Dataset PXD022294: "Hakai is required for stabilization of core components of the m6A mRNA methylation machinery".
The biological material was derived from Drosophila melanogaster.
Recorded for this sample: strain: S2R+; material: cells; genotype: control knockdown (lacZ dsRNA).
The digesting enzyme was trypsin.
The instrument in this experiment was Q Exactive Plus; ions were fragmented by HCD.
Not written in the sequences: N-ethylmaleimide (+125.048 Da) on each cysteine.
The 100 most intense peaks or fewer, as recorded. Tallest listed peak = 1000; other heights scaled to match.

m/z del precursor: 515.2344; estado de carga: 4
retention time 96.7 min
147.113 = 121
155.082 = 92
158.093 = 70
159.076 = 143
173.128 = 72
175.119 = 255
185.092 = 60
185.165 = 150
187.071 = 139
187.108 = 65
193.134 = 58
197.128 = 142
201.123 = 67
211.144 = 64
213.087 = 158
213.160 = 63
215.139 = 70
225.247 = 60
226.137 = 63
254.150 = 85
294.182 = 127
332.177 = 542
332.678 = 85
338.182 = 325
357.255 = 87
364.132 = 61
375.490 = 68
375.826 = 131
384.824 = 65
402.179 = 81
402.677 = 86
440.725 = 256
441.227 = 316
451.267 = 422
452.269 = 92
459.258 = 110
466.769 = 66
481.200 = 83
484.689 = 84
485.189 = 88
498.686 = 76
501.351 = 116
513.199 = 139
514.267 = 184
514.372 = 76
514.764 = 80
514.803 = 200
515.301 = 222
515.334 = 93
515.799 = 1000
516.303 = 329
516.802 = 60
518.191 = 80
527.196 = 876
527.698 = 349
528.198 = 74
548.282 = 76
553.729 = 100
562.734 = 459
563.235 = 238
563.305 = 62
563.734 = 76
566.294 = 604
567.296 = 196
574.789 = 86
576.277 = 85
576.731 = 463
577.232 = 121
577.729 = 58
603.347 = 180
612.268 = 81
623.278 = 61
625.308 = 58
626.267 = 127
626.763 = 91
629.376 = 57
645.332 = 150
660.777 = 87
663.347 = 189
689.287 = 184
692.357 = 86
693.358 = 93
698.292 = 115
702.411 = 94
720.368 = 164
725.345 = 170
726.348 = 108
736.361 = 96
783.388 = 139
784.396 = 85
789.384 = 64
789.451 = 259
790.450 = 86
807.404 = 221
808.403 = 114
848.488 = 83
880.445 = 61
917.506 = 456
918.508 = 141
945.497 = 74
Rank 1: YCDHTGGHGVVSGPDLYR (99%)
Monoisotopic mass: 2056.9061 Da; Intensity explained: 44%; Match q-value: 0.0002; Protein match: ATP-dependent helicase brm (brm, P25439); Location: 1078-1095; Measured neutral mass: 2056.908 Da; Order not fixed by the main ion series: Y1-H8
Peak labels:
| m/z | ion |
|---|---|
| 155.082 | GP internal |
| 158.093 | y1-NH3 |
| 159.076 | TG internal |
| 175.119 | y1 |
| 185.092 | PD-CO internal |
| 187.108 | VS internal |
| 213.087 | PD internal |
| 226.137 | y3++ |
| 332.177 | y5++ |
| 332.678 | y5++ M+1 |
| 338.182 | y2 |
| 364.132 | a2 |
| 384.824 | b10+++ |
| 451.267 | y3 |
| 452.269 | y3 M+1 |
| 498.686 | b8++ |
| 518.191 | b9-H2O++ |
| 527.196 | b9++ |
| 527.698 | b9++ M+1 |
| 528.198 | b9++ M+2 |
| 548.282 | y4-H2O |
| 566.294 | y4 |
| 567.296 | y4 M+1 |
| 576.731 | b10++ |
| 577.232 | b10++ M+1 |
| 577.729 | b10++ M+2 |
| 626.267 | b11++ |
| 626.763 | b11++ M+1 |
| 645.332 | y5-H2O |
| 660.777 | b12-H2O++ |
| 663.347 | y5 |
| 689.287 | b13-H2O++ |
| 698.292 | b13++ |
| 720.368 | y6 |
| 789.384 | y7-H2O |
| 807.404 | y7 |
| 808.403 | y7 M+1 |